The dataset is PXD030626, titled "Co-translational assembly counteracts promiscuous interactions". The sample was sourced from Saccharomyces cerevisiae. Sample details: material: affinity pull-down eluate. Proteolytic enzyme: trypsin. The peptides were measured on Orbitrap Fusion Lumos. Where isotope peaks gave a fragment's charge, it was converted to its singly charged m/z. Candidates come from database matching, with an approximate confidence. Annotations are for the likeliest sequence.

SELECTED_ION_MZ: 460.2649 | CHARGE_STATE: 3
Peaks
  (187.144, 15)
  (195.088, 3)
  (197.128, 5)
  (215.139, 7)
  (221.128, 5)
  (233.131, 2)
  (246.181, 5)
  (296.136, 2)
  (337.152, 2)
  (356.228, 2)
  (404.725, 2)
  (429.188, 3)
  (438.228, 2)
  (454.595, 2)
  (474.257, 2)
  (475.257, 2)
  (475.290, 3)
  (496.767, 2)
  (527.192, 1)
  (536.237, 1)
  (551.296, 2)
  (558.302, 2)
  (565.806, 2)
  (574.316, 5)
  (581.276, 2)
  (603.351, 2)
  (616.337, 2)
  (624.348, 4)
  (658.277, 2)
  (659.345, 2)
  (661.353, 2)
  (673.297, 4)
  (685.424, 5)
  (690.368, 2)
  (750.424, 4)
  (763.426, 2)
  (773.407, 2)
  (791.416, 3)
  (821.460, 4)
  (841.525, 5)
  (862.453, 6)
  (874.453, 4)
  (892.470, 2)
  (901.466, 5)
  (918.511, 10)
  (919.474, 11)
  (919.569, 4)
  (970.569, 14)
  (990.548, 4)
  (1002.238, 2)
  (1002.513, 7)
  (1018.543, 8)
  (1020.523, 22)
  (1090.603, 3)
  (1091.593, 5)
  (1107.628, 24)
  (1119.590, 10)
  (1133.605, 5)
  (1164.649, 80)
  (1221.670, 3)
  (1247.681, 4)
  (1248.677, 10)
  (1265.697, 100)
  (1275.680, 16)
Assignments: 187.144 a2, 195.088 GH internal, 197.128 b2-H2O, 215.139 b2, 246.181 y2, 296.136 TGH internal, 356.228 y3-H2O, 475.290 y4, 558.302 b10-H2O^2, 574.316 y10-NH3^2, 624.348 y11-H2O^2, 685.424 y6, 763.426 a7, 773.407 b7-H2O, 791.416 b7, 841.525 y7, 970.569 y8, 1090.603 y9-NH3, 1107.628 y9, 1133.605 b10, 1164.649 y10, 1247.681 y11-H2O, 1248.677 y11-NH3, 1265.697 y11
Possible identities:
* LTGHERPLTQVK (confidence 0.99)
Modifications: none; Precursor error: +0.0 ppm; Explained intensity: 64%; Observed mass: 1377.773 Da; Order not shown by the fragments: T9-Q10, V11-K12